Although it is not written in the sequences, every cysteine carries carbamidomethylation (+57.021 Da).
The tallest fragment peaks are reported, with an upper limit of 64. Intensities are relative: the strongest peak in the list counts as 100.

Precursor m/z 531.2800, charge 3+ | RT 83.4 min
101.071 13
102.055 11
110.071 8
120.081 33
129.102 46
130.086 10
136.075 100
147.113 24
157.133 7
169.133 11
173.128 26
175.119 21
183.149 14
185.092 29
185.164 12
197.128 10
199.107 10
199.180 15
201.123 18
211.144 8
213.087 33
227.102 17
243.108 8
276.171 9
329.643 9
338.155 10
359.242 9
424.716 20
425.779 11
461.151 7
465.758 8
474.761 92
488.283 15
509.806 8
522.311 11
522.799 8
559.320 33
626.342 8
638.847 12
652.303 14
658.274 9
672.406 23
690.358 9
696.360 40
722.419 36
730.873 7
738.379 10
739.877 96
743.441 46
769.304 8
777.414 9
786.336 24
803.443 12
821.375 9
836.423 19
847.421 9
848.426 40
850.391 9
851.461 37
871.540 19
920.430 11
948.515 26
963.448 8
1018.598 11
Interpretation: LSDEEFKAIAEAIR - very strong
Mods: none
Monoisotopic mass: 1590.8253 Da
Precursor mass error: -4.5 ppm
Observed mass: 1590.818 Da
Ion assignments: 175.12 = y1 | 359.24 = y3 | 488.28 = y4 | 559.32 = y5 | 672.41 = y6 | 743.44 = y7 | 871.54 = y8 | 1018.60 = y9 | 509.81 = y9(2+) | 638.85 = y11(2+) | 696.36 = y12(2+) | 739.88 = y13(2+) | 201.12 = b2 | 920.43 = b8 | 730.87 = y13-H2O(2+) | 173.13 = a2 | 461.15 = SDEE internal | 102.06 = imm E | 120.08 = imm F

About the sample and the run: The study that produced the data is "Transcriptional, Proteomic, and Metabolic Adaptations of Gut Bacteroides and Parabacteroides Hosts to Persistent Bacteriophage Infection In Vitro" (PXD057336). The protease here was trypsin. The instrument in this experiment was Orbitrap Exploris 480; ions were fragmented by HCD.